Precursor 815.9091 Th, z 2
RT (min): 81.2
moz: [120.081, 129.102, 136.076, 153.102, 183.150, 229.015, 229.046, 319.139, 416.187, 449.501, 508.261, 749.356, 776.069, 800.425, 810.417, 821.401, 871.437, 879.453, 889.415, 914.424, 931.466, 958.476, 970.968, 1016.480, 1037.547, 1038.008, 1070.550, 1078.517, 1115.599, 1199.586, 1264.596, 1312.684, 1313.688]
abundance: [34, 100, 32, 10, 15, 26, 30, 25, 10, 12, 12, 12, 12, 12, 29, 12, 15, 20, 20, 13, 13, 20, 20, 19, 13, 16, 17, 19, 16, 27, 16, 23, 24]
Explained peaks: 120.081 imm(F) | 136.076 imm(Y) | 319.139 y2+ | 1070.550 b10+ | 1199.586 b11+ | 1312.684 b12+ | 1313.688 b12+ isotope
Peptide matches:
  KGSDEPPVFLEIHY, 0.60

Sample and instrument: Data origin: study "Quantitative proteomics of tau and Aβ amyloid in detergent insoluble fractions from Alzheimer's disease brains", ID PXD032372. The sample is from Homo sapiens. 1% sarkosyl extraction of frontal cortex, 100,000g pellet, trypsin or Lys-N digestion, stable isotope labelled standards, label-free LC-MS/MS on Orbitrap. Sample conditions: material: frontal cortex; clinical group: Alzheimer's disease. The peptides result from digestion with Lys-N. Mass spectrometer Orbitrap Eclipse, fragmentation HCD.